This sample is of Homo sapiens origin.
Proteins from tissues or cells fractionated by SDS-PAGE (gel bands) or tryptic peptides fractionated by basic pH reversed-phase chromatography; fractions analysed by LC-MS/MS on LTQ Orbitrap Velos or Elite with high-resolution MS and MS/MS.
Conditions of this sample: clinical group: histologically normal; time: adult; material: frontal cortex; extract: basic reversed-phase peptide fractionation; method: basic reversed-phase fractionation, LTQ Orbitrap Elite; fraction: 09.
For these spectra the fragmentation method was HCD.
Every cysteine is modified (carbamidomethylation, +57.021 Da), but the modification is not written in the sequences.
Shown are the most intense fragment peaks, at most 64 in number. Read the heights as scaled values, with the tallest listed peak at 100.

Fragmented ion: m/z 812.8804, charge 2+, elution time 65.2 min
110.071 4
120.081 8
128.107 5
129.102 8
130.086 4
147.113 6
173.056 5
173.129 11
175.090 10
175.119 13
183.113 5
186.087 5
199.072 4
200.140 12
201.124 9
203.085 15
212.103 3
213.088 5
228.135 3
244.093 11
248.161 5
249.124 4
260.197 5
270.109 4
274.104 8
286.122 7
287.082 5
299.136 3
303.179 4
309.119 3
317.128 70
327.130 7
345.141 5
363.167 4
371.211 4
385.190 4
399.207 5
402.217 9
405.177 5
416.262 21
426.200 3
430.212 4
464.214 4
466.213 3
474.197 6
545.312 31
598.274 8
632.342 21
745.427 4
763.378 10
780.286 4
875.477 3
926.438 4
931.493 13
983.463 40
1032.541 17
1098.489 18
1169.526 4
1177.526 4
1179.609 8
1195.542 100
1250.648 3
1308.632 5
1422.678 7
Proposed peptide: MANLPN[Deamidated]GYMTDLQR [confident]
Elemental formula: C68H109N19O23S2; Precursor mass error: +4.8 ppm; Matched intensity: 61%; Bond coverage: 11 of 13; Observed mass: 1623.746 Da; Order not shown by the fragments: M1-A2, T10-D11
Assignments: y1 (175.12), y2 (303.18), y3 (416.26), y5 (632.34), y6 (763.38), y7 (926.44), y8 (983.46), y9 (1098.49), y10 (1195.54), y10++ (598.27), y11 (1308.63), y12 (1422.68), b2 (203.09), b3 (317.13), b4 (430.21), y10-H2O (1177.53), a2 (175.09), a4 (402.22), N[Deamidated]G internal (173.06), AN internal (186.09), NL-CO internal (200.14), PN[Deamidated] internal (213.09), NL internal (228.14), PN[Deamidated]G internal (270.11)